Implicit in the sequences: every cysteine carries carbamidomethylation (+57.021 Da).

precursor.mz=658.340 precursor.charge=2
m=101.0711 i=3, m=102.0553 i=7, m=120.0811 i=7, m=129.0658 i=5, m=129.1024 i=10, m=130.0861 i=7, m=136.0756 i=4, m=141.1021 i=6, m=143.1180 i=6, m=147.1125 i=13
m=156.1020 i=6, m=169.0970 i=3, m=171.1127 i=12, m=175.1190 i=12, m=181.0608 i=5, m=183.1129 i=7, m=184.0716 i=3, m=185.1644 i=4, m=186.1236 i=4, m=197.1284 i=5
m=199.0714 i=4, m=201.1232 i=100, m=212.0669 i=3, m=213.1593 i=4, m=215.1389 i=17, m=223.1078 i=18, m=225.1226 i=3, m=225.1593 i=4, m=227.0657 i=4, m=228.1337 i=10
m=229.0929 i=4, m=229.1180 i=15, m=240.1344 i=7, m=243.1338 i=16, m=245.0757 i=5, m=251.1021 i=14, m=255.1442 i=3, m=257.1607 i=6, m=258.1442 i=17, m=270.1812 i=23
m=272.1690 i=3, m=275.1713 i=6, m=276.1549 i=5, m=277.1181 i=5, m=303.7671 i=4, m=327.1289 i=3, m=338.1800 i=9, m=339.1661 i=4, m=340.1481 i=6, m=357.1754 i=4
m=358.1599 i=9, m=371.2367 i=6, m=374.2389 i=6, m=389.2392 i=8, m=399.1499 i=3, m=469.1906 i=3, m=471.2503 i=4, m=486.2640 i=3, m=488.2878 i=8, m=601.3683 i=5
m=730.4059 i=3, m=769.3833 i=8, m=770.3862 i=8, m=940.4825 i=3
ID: DIEDLELNVQK
Confidence: very strong
PTMs: none
Formula: C56H94N14O22
Theoretical neutral mass: 1314.6667 Da
Explained intensity: 42%
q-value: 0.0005
Stretches of unproven order: D1-I2, D4-L5, L7-N8
Annotated peaks:
mz,ion
201.1232,a2
258.1442,y2-NH3
229.1180,b2
147.1125,y1
129.1024,y1-H2O
358.1599,b3
102.0553,imm. E
130.0861,y1-NH3
257.1607,y2-H2O
275.1713,y2
374.2389,y3
340.1481,b3-H2O
601.3683,y5
357.1754,int ELN
339.1661,int ELN-H2O
471.2503,y4-NH3
730.4059,y6
101.0711,imm. Q

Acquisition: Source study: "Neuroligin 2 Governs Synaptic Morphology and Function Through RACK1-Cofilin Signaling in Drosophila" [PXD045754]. Sampled organism(s): Drosophila melanogaster. Pull-down of protein complexes from Drosophila adult head lysates with GFP-Trap agarose or GST antibody plus Protein A/G agarose; trypsin digestion; LC-MS/MS on Q Exactive; searched against UniProt Drosophila proteins. Proteins were cut into peptides with trypsin. Peptides were fragmented with HCD and the spectra were recorded on Q Exactive.